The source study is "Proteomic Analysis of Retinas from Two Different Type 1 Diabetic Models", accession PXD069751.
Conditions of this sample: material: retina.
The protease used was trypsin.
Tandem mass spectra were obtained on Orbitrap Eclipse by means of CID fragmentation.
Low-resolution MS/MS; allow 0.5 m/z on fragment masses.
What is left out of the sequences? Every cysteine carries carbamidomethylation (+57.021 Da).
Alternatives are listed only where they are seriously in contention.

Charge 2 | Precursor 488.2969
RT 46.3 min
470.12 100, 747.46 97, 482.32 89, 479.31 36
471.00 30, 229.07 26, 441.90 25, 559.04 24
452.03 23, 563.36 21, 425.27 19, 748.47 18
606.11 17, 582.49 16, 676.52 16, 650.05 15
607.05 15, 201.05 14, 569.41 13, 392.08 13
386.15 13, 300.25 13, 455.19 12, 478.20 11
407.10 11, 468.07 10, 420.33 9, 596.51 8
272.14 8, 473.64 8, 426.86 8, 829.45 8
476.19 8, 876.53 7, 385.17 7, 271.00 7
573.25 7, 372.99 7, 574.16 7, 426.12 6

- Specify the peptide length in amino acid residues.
  Peptide length = 9 residues.

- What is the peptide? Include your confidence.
  VEALGVIFK - firm

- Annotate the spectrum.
  407.10 y3+ | 563.36 y5+ | 676.52 y6+ | 747.46 y7+ | 876.53 y8+ | 229.07 b2+ | 300.25 b3+ | 470.12 b5+ | 569.41 b6+ | 829.45 b8+ | 201.05 a2+ | 272.14 a3+ | 385.17 a4+ | 479.31 prec-H2O++ | 471.00 b5+ isotope | 748.47 y7+ isotope